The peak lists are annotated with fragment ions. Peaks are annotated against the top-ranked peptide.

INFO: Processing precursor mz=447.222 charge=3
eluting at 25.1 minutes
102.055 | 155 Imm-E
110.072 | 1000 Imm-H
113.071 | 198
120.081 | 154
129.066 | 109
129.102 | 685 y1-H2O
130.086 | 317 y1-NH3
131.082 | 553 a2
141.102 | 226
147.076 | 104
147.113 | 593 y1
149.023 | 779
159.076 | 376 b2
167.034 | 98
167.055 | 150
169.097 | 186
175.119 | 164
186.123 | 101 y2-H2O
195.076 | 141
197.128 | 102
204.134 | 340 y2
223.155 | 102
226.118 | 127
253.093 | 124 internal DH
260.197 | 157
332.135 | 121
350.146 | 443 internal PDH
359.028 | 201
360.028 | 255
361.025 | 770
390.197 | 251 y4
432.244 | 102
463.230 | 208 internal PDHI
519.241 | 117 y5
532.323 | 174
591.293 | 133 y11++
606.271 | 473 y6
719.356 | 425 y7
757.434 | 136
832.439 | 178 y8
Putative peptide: ASPDHIISEGEGK, 0.99
Bond coverage: 8 of 12 | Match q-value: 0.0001 | Source protein: Sulfurtransferase (TST, A0A671WJ80) | Protein positions: 308-320 | Protein's organism: Sparus aurata | Neutral mass: 1338.644 Da | Order not fixed by the main ion series: A1-S2, P3-H5, G10-E11

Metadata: The sample was sourced from Sparus aurata. Experimental condition: material: skin mucus; treatment: hypoxia. The protein sample was treated with trypsin for digestion. Measurements were performed with Q Exactive as the instrument.